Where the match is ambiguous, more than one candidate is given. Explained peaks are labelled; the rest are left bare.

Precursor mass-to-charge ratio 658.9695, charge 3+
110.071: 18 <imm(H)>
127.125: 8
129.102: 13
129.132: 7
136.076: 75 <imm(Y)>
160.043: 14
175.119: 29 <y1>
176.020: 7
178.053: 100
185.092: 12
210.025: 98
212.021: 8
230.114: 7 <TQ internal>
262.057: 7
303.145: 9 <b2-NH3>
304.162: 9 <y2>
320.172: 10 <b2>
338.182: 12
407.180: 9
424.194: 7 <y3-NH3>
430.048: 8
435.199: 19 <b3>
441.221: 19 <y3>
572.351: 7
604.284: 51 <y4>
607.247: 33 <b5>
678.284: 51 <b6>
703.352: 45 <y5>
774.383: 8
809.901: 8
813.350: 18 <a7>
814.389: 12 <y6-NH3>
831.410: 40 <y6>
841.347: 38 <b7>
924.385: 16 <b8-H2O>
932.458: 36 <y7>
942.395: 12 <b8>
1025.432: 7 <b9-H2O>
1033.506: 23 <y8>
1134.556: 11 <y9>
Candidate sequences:
1. YRN[Deamidated]GDAYTTTQVYHER, probability 98%
Modified residues: deamidation on N3
Formula: C85H123N25O30
Monoisotopic mass: 1973.8868 Da
Error: -0.0 ppm
Share of listed intensity explained: 65%
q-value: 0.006
Measured neutral mass: 1973.887 Da

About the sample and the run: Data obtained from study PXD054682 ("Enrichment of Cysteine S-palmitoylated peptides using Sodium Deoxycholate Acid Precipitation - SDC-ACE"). The study covers Acyrthosiphon pisum and Mus musculus. Sample conditions: material: tissue membrane protein fraction (pooled TMT mix of six tissues); tmt channels: kidney, heart, brain, liver, brown adipose tissue, white adipose tissue (2 replicates each), tissue mixture; extract: SDC-ACE enriched de-palmitoylated peptides; method: TMTpro labelling, high pH RP fractionation, Orbitrap Exploris 480, HCD; fraction: high pH fraction 02. Digested with trypsin. Fragmentation was carried out by HCD.